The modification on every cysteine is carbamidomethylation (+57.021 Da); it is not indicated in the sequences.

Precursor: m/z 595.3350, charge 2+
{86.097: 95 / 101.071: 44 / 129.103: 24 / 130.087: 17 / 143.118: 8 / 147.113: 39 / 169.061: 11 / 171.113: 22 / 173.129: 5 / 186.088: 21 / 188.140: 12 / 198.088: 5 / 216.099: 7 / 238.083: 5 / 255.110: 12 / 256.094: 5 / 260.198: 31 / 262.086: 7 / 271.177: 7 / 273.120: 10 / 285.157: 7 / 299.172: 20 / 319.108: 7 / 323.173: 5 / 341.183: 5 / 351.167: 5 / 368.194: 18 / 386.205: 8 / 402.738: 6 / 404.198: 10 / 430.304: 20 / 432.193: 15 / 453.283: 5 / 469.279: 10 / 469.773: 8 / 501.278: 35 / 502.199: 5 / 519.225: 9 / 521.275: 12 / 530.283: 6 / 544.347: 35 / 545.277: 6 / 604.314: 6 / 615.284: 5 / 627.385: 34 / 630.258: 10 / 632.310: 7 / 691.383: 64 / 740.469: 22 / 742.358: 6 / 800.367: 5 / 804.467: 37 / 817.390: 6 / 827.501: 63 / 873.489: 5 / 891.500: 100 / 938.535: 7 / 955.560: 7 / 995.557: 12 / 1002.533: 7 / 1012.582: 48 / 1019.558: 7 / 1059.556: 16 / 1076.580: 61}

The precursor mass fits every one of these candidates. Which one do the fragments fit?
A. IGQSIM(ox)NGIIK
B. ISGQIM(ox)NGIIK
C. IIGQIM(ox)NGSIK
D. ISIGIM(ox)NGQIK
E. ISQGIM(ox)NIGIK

Option A.

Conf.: almost certain, 99%
Interpreted peaks: 891.500 -> y8, 86.097 -> imm L/I, 691.383 -> y6, 827.501 -> y8-CH4SO, 1076.580 -> y10, 1012.582 -> y10-CH4SO, 101.071 -> imm Q, 147.113 -> y1, 804.467 -> y7, 544.347 -> y5, 501.278 -> y9-H2O 2+, 627.385 -> y6-CH4SO, 260.198 -> y2, 129.103 -> y1-H2O, 740.469 -> y7-CH4SO, 171.113 -> b2, 186.088 -> internal GQ, 430.304 -> y4, 299.172 -> b3, 368.194 -> b4-H2O, 130.087 -> y1-NH3, 1059.556 -> y10-NH3, 432.193 -> internal IM(ox)NG, 255.110 -> internal GQS-H2O, 273.120 -> internal GQS, 386.205 -> b4, 143.118 -> a2, 1002.533 -> y9-NH3, 216.099 -> internal QS, 1019.558 -> y9, 285.157 -> internal NGI, 271.177 -> a3, 262.086 -> internal M(ox)N, 319.108 -> internal M(ox)NG, 955.560 -> y9-CH4SO, 742.358 -> b7-H2O, 817.390 -> b8, 402.738 -> y7 2+, 530.283 -> y10-NH3 2+, 800.367 -> b8-NH3, 873.489 -> y8-H2O, 198.088 -> internal QS-H2O